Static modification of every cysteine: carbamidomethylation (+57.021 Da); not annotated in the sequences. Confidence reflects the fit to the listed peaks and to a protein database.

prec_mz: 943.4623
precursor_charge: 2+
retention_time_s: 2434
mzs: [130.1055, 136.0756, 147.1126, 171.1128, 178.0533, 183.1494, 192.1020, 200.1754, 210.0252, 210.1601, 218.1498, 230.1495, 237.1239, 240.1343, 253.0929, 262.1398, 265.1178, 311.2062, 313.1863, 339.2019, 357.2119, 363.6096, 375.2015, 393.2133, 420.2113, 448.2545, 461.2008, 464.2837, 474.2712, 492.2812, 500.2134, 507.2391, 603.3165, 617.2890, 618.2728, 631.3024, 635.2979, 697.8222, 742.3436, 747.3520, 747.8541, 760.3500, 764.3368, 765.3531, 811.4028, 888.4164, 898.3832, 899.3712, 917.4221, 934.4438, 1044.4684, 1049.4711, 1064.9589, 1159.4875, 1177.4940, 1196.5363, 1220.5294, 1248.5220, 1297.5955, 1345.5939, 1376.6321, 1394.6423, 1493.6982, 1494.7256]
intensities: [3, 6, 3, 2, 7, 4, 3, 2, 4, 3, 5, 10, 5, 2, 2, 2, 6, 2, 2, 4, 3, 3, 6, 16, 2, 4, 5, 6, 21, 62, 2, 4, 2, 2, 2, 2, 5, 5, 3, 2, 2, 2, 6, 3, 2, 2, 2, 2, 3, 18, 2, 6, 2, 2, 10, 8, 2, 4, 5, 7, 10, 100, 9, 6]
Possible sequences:
  YTKVPTFDGLEQSSDAK | very strong
Formula: C83H128N20O30; Mass error: -0.3 ppm; Explained intensity: 77%; Cleavages seen: 13 of 16; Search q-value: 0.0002; Precursor neutral mass: 1884.910 Da; Residues whose order the peaks leave open: Y1-T2, G9-L10, S14-D15
Explained peaks:
m/z 136.0756: imm. Y
m/z 147.1126: y1
m/z 171.1128: int(GL)
m/z 218.1498: y2
m/z 230.1495: int(TK)
m/z 237.1239: a2
m/z 265.1178: b2
m/z 375.2015: b3-H2O
m/z 393.2133: b3
m/z 420.2113: y4
m/z 461.2008: int(PTFD)
m/z 464.2837: a4
m/z 474.2712: b4-H2O
m/z 492.2812: b4
m/z 507.2391: y5
m/z 617.2890: y6-H2O
m/z 618.2728: y6-NH3
m/z 631.3024: int(PTFDGL)
m/z 635.2979: y6
m/z 697.8222: y13^2+
m/z 747.3520: y14^2+
m/z 747.8541: y14^2+ iso1
m/z 764.3368: y7
m/z 811.4028: y15^2+
m/z 917.4221: y9-NH3
m/z 934.4438: y9
m/z 1049.4711: y10
m/z 1196.5363: y11
m/z 1297.5955: y12
m/z 1376.6321: y13-H2O
m/z 1394.6423: y13
m/z 1493.6982: y14

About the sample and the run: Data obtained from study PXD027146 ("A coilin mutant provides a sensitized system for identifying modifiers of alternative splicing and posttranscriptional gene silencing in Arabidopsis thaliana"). Organism(s): Arabidopsis thaliana. Experimental condition: strain: Col-0; material: seedlings; time: 2 weeks old. Digested with trypsin. The mass spectrometer used was Q Exactive, with HCD as the fragmentation method.